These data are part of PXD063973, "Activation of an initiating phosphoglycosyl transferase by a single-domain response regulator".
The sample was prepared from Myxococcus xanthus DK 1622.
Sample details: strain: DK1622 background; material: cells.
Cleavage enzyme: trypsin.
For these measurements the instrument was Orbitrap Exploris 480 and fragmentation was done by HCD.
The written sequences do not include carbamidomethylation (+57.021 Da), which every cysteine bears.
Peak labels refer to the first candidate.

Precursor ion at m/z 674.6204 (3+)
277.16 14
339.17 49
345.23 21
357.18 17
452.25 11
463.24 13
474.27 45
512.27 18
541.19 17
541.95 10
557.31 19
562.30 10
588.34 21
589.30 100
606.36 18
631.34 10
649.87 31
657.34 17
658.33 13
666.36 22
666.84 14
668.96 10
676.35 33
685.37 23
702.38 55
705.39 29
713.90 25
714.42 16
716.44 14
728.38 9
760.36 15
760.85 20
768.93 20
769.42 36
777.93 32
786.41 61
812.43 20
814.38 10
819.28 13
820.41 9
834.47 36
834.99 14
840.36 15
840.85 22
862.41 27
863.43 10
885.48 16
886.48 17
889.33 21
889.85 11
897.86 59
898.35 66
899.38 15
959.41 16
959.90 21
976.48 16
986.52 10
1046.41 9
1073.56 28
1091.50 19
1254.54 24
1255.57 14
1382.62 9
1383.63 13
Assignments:
y3: 345.23
y4: 474.27
y5: 589.30
y6: 702.38
y13++: 840.36
y7: 862.41
y14++: 897.86
b8: 1046.41
y9: 1091.50
y10: 1254.54
y11: 1382.62
y11 isotope: 1383.63
Best hit: NLN(+0.98)CHQYDNCLDEAVR - 0.90
Formula: C81H124N26O31S2
Calculated mass: 2020.8367 Da
Error: +1.3 ppm
Matched intensity: 27%
Bond coverage: 11 of 15
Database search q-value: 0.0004
Protein: Uncharacterized protein (MXAN_4033, Q1D561)